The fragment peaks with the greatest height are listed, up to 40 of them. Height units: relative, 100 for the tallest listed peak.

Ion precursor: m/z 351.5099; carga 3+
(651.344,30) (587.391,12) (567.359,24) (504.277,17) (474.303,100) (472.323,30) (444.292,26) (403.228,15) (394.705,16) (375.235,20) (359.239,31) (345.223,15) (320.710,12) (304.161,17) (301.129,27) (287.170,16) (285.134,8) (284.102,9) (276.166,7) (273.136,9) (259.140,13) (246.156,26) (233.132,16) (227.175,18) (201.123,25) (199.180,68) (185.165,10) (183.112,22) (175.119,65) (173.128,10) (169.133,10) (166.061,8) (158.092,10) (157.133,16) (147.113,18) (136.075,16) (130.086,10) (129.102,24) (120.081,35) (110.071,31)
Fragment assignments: {"175.12": "y1", "120.08": "imm(F)", "110.07": "imm(H)", "651.34": "y5", "304.16": "y2", "504.28": "y4", "136.08": "imm(Y)", "394.71": "y6++", "403.23": "y3", "158.09": "y1-NH3"}
What it could be:
#1 TYHFTVQ(deam)R, probability 99%
Mods: deamidation on Q7; Share of listed intensity explained: 28%; Observed mass: 1051.508 Da; Order not fixed by the main ion series: T1-Y2

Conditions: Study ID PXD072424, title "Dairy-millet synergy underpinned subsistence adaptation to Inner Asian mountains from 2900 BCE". Proteins were subjected to digestion with trypsin. These spectra were measured on Q Exactive HF.